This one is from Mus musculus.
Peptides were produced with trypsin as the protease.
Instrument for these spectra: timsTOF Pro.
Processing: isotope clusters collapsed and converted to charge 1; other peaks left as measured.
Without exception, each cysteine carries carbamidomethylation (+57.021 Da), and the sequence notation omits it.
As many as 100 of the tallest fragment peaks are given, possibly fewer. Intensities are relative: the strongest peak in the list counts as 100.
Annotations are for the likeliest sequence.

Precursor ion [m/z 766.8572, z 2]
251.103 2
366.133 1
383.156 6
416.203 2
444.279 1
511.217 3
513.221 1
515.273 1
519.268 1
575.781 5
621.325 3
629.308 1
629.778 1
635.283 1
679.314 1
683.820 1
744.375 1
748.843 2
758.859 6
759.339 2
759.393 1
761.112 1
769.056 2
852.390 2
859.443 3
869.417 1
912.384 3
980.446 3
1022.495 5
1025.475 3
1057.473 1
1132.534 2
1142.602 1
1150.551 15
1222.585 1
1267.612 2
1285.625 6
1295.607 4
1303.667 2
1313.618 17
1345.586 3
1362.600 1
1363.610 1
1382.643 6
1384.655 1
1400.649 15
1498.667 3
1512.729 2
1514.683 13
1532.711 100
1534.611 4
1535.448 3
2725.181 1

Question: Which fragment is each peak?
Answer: 383.156 [y3] | 511.217 [y4] | 912.384 [y7] | 1025.475 [y8] | 1362.600 [y11] | 621.325 [b6] | 1022.495 [b9] | 1150.551 [b10] | 575.781 [b10(2+)] | 1313.618 [b11] | 1400.649 [b12] | 366.133 [y3-17] | 629.778 [y10-17(2+)] | 1132.534 [b10-18] | 1295.607 [b11-18] | 1382.643 [b12-18] | 1285.625 [a11] | 1532.711 [precursor] | 1363.610 [y11 isotope]

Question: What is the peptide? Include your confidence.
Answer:
1. GLSSYLHTYQYSN - 99%

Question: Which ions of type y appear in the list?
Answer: y3, y4, y7, y8 and y11.

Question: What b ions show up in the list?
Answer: b6, b9, b10, b11 and b12.